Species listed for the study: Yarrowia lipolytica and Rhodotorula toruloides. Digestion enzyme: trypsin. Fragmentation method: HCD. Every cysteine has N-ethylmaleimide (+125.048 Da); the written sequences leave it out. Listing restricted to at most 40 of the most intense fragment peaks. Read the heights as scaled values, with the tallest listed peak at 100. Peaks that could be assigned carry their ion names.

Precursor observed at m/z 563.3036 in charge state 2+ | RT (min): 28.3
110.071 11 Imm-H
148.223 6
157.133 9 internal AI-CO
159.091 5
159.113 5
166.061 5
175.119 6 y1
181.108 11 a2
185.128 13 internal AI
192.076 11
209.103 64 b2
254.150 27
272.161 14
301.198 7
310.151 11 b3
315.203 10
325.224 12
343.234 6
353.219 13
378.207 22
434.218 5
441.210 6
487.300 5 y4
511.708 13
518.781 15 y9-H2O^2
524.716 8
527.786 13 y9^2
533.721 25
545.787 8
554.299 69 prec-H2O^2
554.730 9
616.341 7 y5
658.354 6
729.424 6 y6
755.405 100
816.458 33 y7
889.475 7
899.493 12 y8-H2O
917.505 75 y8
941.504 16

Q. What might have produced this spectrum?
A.
- AHTSLEQAIR, very strong

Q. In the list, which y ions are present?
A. y1, y4, y5, y6, y7, y8 and y9.

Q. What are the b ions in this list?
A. b2 and b3.